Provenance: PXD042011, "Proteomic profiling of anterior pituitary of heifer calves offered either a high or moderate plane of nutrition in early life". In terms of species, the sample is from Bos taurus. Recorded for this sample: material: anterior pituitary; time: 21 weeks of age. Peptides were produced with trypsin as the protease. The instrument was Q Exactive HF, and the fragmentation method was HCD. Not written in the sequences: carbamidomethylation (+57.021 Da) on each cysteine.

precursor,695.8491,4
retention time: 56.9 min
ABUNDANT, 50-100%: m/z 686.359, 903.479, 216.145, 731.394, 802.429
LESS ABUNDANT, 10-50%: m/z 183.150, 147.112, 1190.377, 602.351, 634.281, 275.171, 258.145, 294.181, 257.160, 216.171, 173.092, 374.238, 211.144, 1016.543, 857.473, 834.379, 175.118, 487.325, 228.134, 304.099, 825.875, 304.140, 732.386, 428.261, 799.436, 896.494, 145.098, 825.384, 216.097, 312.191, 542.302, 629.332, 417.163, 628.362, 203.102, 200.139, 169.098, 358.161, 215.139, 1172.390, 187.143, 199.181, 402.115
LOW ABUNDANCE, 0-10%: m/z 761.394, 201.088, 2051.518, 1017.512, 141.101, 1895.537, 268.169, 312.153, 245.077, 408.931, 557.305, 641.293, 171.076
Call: KFQDDPDGLHQLDGTPLTAEDIVQK 99%
Modified residues: none; Chemical formula: C121H190N32O43; Bond coverage: 12 of 24; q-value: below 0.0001; Source protein: Secretogranin-3 (SCG3, A6QLI2); Neutral mass: 2779.367 Da; Order taken from the database: K1-D5, P6-Q11, L12-T15
Peak identities: 147.112 -> y1; 257.160 -> y2-H2O; 258.145 -> y2-NH3; 275.171 -> y2; 294.181 -> int. TPL-H2O; 312.191 -> int. TPL; 358.161 -> int. EDI; 374.238 -> y3; 417.163 -> int. TAED; 487.325 -> y4; 557.305 -> y10++; 602.351 -> y5; 634.281 -> b5; 641.293 -> b11++; 731.394 -> y6; 802.429 -> y7; 825.384 -> b15-H2O++; 825.875 -> b15-NH3++; 834.379 -> b15++; 903.479 -> y8; 1016.543 -> y9